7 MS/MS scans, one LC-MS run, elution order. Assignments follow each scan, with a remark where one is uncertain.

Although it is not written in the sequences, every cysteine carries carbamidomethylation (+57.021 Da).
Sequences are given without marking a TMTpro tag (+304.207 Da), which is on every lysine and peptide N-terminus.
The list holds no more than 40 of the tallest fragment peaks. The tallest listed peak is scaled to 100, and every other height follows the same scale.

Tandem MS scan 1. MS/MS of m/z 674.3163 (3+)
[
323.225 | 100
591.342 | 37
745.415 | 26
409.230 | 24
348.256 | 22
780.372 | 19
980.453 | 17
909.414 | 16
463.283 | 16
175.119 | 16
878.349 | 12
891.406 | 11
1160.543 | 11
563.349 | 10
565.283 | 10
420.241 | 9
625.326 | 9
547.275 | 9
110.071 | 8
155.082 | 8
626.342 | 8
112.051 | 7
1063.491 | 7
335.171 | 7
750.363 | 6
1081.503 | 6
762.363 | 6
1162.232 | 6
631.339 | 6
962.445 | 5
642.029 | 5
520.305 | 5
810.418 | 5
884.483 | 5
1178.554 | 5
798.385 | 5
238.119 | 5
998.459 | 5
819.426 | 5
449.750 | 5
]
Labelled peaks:
m/z 591.342: b3
m/z 745.415: b5
m/z 409.230: y3
m/z 348.256: a1
m/z 780.372: y7-H3PO4
m/z 980.453: y9-H3PO4
m/z 909.414: y8-H3PO4
m/z 463.283: b2
m/z 175.119: y1
m/z 878.349: y7
m/z 563.349: a3
m/z 565.283: y5-H3PO4
m/z 110.071: Imm-H
m/z 155.082: internal PG
m/z 1081.503: y10-H3PO4
m/z 1178.554: y11-H3PO4
Hits:
* ASQPGPTAESQSS[+79.9663]PHR - fairly confident
* ASQPGPTAESQS[+79.9663]SPHR - doubtful

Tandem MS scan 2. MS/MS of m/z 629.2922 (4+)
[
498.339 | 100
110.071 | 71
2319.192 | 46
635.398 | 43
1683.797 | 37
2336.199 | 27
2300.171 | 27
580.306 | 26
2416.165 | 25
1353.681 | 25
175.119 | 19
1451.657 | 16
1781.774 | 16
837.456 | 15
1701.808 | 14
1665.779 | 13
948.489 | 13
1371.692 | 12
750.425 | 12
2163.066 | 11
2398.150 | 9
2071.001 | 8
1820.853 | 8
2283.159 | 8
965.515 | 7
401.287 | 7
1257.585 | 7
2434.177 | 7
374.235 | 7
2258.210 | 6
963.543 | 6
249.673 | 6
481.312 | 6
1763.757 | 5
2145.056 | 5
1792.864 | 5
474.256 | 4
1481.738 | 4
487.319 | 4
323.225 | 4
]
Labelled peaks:
m/z 498.339: y4
m/z 110.071: Imm-H
m/z 635.398: y5
m/z 175.119: y1
m/z 1451.657: b10-H3PO4
m/z 1781.774: b13-H3PO4
m/z 837.456: y7
m/z 948.489: y8-NH3
m/z 750.425: y6
m/z 965.515: y8
m/z 401.287: y3
m/z 249.673: y4^2
m/z 481.312: y4-NH3
m/z 474.256: y8-H2O^2
m/z 487.319: b2-H3PO4
Hits:
* S[+79.9663]IHRNSTS[+79.9663]SDQSDHPLLR - doubtful
* S[+79.9663]IHRNS[+79.9663]TSSDQSDHPLLR - doubtful
* S[+79.9663]IHRNSTSS[+79.9663]DQSDHPLLR - doubtful
* S[+79.9663]IHRNST[+79.9663]SSDQSDHPLLR - doubtful

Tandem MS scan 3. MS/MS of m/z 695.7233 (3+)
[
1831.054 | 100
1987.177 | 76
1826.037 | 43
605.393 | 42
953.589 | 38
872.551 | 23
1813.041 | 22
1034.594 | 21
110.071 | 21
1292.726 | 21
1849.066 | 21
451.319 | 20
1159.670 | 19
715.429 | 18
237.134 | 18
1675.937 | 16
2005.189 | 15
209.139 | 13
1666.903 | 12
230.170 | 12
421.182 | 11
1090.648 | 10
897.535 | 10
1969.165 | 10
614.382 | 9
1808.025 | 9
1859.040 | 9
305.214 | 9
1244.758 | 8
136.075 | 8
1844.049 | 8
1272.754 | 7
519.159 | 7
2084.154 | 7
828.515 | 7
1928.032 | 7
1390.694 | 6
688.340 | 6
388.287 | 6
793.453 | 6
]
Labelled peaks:
m/z 953.589: b3
m/z 1034.594: y6-H3PO4
m/z 110.071: Imm-H
m/z 451.319: y1
m/z 1159.670: b5-H3PO4
m/z 715.429: y3
m/z 1090.648: b4
m/z 897.535: y5-H3PO4
m/z 614.382: y2
m/z 305.214: cleaved tag
m/z 136.075: Imm-Y
m/z 1272.754: b6-H3PO4
m/z 828.515: y4
Hits:
* KTDHS[+79.9663]ITYK - confident
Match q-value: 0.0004

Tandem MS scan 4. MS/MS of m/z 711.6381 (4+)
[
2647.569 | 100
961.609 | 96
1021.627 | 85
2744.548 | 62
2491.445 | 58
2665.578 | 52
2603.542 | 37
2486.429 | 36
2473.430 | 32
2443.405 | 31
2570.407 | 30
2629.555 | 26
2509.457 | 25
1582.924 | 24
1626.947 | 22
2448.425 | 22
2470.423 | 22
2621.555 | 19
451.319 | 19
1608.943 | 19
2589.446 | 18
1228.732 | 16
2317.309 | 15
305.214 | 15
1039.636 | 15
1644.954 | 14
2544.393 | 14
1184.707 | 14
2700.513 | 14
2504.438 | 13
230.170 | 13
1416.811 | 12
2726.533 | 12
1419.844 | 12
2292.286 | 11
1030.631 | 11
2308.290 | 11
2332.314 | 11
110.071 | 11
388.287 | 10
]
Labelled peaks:
m/z 961.609: y6
m/z 1021.627: b4-H3PO4
m/z 1626.947: y13-H3PO4
m/z 451.319: y1
m/z 1228.732: y9-H3PO4
m/z 305.214: cleaved tag
m/z 1416.811: y11-H3PO4
m/z 1419.844: b8-H3PO4
m/z 1030.631: y7-H3PO4
Hits:
* SKQS[+79.9663]PISTPTS[+79.9663]PGSLRK - tentative
* S[+79.9663]KQSPISTPTS[+79.9663]PGSLRK - doubtful
* SKQSPIST[+79.9663]PTS[+79.9663]PGSLRK - doubtful
* SKQSPIS[+79.9663]TPTS[+79.9663]PGSLRK - doubtful

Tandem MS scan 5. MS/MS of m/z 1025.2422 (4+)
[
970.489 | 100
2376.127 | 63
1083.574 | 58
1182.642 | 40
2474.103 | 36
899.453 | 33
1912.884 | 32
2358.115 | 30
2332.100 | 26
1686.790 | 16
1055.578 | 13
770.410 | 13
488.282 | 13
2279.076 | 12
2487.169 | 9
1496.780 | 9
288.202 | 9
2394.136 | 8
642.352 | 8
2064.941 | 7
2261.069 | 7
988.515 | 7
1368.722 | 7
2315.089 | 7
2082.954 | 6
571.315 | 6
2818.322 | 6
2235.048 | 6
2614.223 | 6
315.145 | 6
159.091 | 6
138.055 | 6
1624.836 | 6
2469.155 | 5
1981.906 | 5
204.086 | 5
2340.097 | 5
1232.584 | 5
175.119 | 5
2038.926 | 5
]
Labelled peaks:
m/z 970.489: b6
m/z 2376.127: y21-H3PO4
m/z 1083.574: b7
m/z 1182.642: b8
m/z 2474.103: y21
m/z 899.453: b5
m/z 1912.884: y16
m/z 1686.790: y14
m/z 1055.578: a7
m/z 770.410: b4
m/z 488.282: y4
m/z 2279.076: y20-H3PO4
m/z 1496.780: b10
m/z 288.202: y2
m/z 2394.136: b18-H2O
m/z 642.352: b3
m/z 988.515: y8
m/z 1368.722: b9
m/z 2082.954: y18-H3PO4
m/z 571.315: b2
m/z 2818.322: y24-H3PO4
m/z 315.145: internal WQ
m/z 159.091: Imm-W
m/z 1624.836: b11
m/z 1981.906: y17-H3PO4
m/z 1232.584: y10
m/z 175.119: y1
Hits:
* EHAQEAIVWQQPPVTS[+79.9663]PEPLEDEDRQTDAELR - fairly confident

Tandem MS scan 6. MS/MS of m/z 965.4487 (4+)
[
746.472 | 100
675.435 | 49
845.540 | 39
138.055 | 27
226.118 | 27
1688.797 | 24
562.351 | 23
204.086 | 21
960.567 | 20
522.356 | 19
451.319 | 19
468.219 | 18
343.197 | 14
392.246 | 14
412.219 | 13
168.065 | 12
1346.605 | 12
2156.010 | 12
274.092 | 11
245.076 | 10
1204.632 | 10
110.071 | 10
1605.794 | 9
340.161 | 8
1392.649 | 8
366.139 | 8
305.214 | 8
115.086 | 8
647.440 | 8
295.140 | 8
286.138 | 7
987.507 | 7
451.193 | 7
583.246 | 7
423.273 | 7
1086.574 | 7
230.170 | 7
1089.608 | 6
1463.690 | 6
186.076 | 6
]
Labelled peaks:
m/z 746.472: b5
m/z 675.435: b4
m/z 845.540: b6
m/z 226.118: internal PQ
m/z 1688.797: y16-H3PO4
m/z 562.351: b3
m/z 960.567: b7
m/z 468.219: internal PQNQ
m/z 343.197: y3
m/z 392.246: b1
m/z 412.219: y4-H3PO4
m/z 2156.010: y20-H3PO4
m/z 245.076: internal DE
m/z 1204.632: b9
m/z 110.071: Imm-H
m/z 1605.794: b13
m/z 340.161: internal PQN
m/z 1392.649: y13-H3PO4
m/z 305.214: cleaved tag
m/z 647.440: a4
m/z 286.138: internal AVD
m/z 451.193: y8-NH3^2
m/z 1089.608: b8
m/z 1463.690: y14-H3PO4
Hits:
* SLGLAVDEDSAQDPQNQPQASQDQNSHALS[+79.9663]PQV - fairly confident

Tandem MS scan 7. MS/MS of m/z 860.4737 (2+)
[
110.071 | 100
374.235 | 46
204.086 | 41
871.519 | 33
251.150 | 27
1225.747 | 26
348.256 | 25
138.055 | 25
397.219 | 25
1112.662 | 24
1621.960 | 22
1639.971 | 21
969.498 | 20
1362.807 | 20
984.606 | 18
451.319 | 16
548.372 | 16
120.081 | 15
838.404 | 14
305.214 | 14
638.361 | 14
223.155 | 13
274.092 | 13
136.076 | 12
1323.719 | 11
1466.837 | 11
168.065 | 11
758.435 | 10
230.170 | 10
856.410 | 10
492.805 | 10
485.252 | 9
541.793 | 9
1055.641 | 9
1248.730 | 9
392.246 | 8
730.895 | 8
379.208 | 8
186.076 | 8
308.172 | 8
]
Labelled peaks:
m/z 110.071: Imm-H
m/z 871.519: b6-H3PO4
m/z 251.150: internal LH
m/z 1225.747: b10-H3PO4
m/z 397.219: y3
m/z 1112.662: b9-H3PO4
m/z 969.498: b6
m/z 1362.807: b11-H3PO4
m/z 984.606: b7-H3PO4
m/z 838.404: b5-H2O
m/z 305.214: cleaved tag
m/z 638.361: y6
m/z 223.155: internal LH-CO
m/z 1323.719: b10
m/z 758.435: b5-H3PO4
m/z 856.410: b5
m/z 1055.641: b8-H3PO4
m/z 1248.730: y12
m/z 730.895: b11^2
m/z 379.208: y3-H2O
m/z 308.172: internal GLH
Hits:
* S[+79.9663]PSSLLIAGLHLQ - fairly confident
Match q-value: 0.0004

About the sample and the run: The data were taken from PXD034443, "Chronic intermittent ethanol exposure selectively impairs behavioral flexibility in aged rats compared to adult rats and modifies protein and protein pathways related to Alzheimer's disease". Taxon: Rattus norvegicus. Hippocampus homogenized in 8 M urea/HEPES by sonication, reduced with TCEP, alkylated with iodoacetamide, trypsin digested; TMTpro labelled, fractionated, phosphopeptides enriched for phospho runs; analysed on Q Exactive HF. Conditions of this sample: material: hippocampus; time: aged (70 weeks old at start); extract: phosphopeptide enrichment; tmt mix: ethanol gavage and water gavage rats; fraction: 4. The digesting enzyme was trypsin. Analysis was carried out on Q Exactive HF.